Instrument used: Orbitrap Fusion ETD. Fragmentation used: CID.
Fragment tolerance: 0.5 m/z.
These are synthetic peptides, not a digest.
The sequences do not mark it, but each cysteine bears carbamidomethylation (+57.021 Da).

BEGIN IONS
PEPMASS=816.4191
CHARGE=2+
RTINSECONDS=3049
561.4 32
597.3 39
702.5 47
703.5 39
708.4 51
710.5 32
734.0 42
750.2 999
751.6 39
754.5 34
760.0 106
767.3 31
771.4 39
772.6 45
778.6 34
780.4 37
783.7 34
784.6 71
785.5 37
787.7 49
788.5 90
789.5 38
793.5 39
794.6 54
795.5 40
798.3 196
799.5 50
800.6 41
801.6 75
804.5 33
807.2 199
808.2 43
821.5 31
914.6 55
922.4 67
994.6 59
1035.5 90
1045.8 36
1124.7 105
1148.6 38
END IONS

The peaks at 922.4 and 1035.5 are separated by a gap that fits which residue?
The match is leucine or isoleucine (L/I): gap 113.1, residue mass 113.1.

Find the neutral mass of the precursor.
Neutral mass = 2 × (m/z − 1.00728) = 1630.824 Da.

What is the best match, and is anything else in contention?
LPSGEILDVFDAAER
Confidence in the match: 99%
Competing matches: none close

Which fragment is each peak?
561.4 [y5]; 708.4 [y6]; 922.4 [y8]; 1035.5 [y9]; 1148.6 [y10]; 760.0 [y14^2]; 597.3 [b6]; 710.5 [b7]